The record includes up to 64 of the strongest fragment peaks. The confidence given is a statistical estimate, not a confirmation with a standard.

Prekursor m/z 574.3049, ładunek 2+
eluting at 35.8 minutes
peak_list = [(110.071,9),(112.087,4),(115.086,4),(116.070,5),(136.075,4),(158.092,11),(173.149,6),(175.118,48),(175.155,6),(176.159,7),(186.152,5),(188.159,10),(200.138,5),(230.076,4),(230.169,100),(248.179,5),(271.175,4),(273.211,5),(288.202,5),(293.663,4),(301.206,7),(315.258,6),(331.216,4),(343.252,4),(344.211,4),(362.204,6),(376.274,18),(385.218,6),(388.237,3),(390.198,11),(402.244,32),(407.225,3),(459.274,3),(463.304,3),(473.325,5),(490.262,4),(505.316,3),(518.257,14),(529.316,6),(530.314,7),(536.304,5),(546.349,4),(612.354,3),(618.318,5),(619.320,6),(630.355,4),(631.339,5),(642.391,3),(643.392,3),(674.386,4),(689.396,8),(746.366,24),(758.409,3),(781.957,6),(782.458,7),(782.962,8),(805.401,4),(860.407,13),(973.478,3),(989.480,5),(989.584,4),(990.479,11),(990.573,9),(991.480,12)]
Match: [TMT6plex]-C[Carbamidomethyl]QLDNLR (0.99)
Mods: a TMT 6/10/11-plex tag on the N-terminus and carbamidomethylation on C1; Elemental formula: C44[13C]4H83N14[15N]O15S; Error: -5.7 ppm; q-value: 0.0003
Peak labels:
m/z 112.087: immonium R-NH3
m/z 158.092: y(1)-NH3+
m/z 175.118: y(1)+
m/z 230.169: whole tag
m/z 271.175: y(2)-NH3+
m/z 288.202: y(2)+
m/z 362.204: a(1)+
m/z 385.218: y(3)-NH3+
m/z 390.198: b(1)+
m/z 402.244: y(3)+
m/z 490.262: a(2)+
m/z 518.257: b(2)+
m/z 630.355: y(5)+
m/z 631.339: b(3)+
m/z 746.366: b(4)+
m/z 758.409: y(6)+
m/z 860.407: b(5)+

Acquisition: The specimen is from Mus musculus. Conditions of this sample: material: CD4+ T cell blasts; extract: streptavidin affinity purification; mixed: p110δ-AviTag vs control pull-down, unstimulated vs TCR-stimulated. Protease: trypsin. Acquisition details: instrument Q Exactive Plus, fragmentation HCD.